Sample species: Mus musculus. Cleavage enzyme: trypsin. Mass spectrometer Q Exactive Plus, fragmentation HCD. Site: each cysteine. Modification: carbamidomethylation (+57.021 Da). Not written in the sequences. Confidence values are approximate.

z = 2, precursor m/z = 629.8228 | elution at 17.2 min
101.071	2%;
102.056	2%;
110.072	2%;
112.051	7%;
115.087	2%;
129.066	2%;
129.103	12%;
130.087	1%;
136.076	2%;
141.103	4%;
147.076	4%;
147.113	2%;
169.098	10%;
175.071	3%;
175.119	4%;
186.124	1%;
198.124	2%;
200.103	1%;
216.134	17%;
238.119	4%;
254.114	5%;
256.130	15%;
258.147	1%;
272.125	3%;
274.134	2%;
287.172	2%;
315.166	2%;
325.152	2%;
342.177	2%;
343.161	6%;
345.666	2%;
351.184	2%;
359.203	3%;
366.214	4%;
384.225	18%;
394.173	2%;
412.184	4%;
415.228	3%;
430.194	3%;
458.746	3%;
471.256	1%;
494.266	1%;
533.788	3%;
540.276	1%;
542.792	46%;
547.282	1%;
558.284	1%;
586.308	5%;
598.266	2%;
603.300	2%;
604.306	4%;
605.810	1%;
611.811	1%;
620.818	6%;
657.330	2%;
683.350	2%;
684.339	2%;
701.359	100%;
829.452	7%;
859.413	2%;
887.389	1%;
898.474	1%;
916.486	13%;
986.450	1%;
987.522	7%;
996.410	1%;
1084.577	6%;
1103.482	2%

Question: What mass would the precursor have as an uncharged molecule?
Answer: It comes to 1257.631 Da, via (m/z − 1.00728) × 2.

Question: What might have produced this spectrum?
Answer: SSPASKPGSTPSR (almost certain)

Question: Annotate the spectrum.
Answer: internal-PA-CO (141.10); a2 (147.08); internal-PA (169.10); b2 (175.07); y1 (175.12); internal-SK-H2O (198.12); internal-SK (216.13); internal-SPA-H2O (238.12); b3-H2O (254.11); internal-SPA (256.13); b3 (272.13); internal-ASK (287.17); a4 (315.17); b4-H2O (325.15); y3-NH3 (342.18); b4 (343.16); y7²⁺ (351.18); y3 (359.20); internal-PASK (384.23); b5-H2O (412.18); y8²⁺ (415.23); b5 (430.19); y9²⁺ (458.75); y10²⁺ (494.27); y11-H2O²⁺ (533.79); b6-H2O (540.28); y11²⁺ (542.79); y5 (547.28); b6 (558.28); y12²⁺ (586.31); y6 (604.31); p-H2O²⁺ (620.82); y7-H2O (683.35); y7-NH3 (684.34); y7 (701.36); y8 (829.45); y9-H2O (898.47); y9 (916.49); y10 (987.52); y11 (1084.58)

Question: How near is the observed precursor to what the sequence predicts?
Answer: The calculated value is m/z 629.8229, and the resulting error is -0.2 ppm.

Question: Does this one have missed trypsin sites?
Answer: No missed sites.

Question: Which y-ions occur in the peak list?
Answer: y1, y3, y5, y6, y7, y8, y9, y10, y11 and y12.

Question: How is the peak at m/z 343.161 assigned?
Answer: m/z 343.161: b4, the first 4 residues (SSPA), charge 1+.